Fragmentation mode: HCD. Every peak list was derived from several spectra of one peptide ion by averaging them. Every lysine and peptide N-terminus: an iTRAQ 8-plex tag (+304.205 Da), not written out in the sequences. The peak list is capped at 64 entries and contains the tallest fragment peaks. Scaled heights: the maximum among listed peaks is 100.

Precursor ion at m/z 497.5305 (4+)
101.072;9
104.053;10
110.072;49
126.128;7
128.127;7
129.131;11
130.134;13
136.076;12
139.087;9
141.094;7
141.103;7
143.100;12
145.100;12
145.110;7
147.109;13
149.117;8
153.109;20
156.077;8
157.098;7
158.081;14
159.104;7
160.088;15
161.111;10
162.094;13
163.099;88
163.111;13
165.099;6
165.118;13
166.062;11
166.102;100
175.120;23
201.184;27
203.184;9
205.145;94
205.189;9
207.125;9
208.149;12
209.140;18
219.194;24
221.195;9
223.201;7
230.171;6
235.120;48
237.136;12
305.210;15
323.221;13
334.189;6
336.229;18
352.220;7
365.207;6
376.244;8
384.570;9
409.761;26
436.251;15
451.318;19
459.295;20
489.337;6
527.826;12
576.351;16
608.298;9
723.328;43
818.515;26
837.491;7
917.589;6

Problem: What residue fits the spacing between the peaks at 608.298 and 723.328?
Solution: Observed difference: 115.030. Matching residue: aspartate (D). Residue mass: 115.027.

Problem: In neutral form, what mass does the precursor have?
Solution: Computed: 1986.093 Da. Method: (m/z − 1.00728) × 4.

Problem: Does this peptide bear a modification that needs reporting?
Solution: Nope.

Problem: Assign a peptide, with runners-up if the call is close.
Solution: MGDDIPHVPNKR
Conf.: 0.99

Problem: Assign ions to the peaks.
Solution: imm(M) = 104.053 | imm(H) = 110.072 | y(1) = 175.120 | intact tag = 305.210 | internal PHV = 334.189 | y(6)^3 = 352.220 | y(7)^3 = 384.570 | y(4)^2 = 409.761 | b(1) = 436.251 | y(5)^2 = 459.295 | y(6)^2 = 527.826 | y(7)^2 = 576.351 | b(3) = 608.298 | b(4) = 723.328 | y(4) = 818.515 | y(5) = 917.589